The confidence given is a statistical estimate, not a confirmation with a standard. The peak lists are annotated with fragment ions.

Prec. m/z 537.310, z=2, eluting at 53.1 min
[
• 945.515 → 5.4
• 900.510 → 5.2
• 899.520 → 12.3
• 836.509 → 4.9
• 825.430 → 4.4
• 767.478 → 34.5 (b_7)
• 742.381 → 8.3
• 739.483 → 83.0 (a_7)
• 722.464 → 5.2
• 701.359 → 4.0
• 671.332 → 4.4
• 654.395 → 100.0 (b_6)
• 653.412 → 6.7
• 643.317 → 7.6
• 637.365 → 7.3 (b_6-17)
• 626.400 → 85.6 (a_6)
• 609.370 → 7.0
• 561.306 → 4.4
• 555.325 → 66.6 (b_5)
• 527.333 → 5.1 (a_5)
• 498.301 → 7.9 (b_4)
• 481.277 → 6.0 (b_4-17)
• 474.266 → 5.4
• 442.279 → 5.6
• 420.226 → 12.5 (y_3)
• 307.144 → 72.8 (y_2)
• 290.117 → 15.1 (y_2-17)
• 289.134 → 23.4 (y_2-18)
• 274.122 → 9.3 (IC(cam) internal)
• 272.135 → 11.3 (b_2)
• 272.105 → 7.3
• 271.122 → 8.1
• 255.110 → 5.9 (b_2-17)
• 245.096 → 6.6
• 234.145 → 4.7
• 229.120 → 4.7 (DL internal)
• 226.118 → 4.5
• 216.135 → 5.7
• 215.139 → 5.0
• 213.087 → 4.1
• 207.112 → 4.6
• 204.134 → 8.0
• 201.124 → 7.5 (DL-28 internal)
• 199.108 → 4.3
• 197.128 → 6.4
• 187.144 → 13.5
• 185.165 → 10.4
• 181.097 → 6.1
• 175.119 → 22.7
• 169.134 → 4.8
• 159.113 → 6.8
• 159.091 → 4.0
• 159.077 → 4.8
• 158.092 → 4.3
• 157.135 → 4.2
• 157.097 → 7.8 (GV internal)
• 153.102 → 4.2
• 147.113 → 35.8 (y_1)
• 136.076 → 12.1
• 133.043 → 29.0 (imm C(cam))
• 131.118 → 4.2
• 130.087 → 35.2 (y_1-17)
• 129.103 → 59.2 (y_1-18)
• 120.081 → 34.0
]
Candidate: RDLLGVIC(cam)K [very strong]
Mods: carbamidomethylation on C8
Monoisotopic mass: 1072.6063 Da
Intensity explained: 71%
Cleavages seen: 6 of 8
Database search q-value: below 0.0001
Protein: Cell division topological specificity factor (minE, B4EVV5)
Species: Proteus mirabilis
Measured neutral mass: 1072.605 Da
Residues the ladder does not order: R1-D2

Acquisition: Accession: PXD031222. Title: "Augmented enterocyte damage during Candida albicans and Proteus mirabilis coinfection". The study's record names Candida albicans and Proteus mirabilis HI4320. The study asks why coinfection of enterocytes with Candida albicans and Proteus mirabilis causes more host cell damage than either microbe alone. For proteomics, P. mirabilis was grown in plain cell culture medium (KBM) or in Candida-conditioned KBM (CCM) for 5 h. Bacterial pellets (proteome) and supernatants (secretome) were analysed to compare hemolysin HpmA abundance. The sample: strain: HI4320; medium: KBM cell culture medium; treatment: none (unconditioned medium); time: 5 h. Proteins were proteolysed with trypsin. These spectra were measured on Q Exactive HF.